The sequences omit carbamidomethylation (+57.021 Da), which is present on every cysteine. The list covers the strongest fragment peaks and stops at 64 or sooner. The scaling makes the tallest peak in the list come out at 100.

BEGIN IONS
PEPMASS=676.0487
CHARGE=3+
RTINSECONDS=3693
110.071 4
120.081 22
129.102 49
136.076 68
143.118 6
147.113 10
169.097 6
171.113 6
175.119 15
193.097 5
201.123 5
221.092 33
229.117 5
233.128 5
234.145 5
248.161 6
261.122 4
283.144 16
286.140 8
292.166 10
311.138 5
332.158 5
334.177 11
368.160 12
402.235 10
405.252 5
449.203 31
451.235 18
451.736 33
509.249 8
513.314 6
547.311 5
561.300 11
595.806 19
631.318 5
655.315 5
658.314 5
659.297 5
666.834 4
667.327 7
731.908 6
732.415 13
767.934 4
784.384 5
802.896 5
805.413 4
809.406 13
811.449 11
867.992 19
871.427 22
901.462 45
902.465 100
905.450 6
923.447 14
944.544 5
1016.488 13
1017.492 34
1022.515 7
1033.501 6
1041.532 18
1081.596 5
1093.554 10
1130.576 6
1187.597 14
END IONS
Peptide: YKLSAPATLHTTVQLPASK (prob. 0.99)
PTMs: none | Chemical formula: C92H152N24O27 | Calculated mass: 2025.1259 Da | Precursor mass error: -0.8 ppm | Intensity explained: 25% | Bond coverage: 9 of 18 | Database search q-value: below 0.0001 | From protein: 3-phosphoshikimate 1-carboxyvinyltransferase (aroA, A0A6N2VEU9) | Location: 3-21 | Species: Bacteroides intestinalis | Stretches of unproven order: Y1-K2, P6-L9, T11-L15, P16-A17
Labelled peaks: 147.113 y1+ | 234.145 y2+ | 402.235 y4+ | 944.544 y9+ | 1081.596 y10+ | 732.415 y14++ | 767.934 y15++ | 811.449 y16++ | 867.992 y17++ | 292.166 b2+ | 405.252 b3+ | 129.102 y1-H2O+ | 110.071 imm. H | 136.076 imm. Y
Further peaks fit a co-eluting peptide: YGLDPQEADLTK (2+, m/z 675.33): 221.092 b2+ | 248.161 y2+ | 334.177 b3+ | 449.203 b4+ | 547.311 y5+ | 901.462 y8+ | 1016.488 y9+

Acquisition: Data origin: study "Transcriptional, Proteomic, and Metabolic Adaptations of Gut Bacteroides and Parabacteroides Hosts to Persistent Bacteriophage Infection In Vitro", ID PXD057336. For digestion, trypsin was used. Setup: Orbitrap Exploris 480, HCD.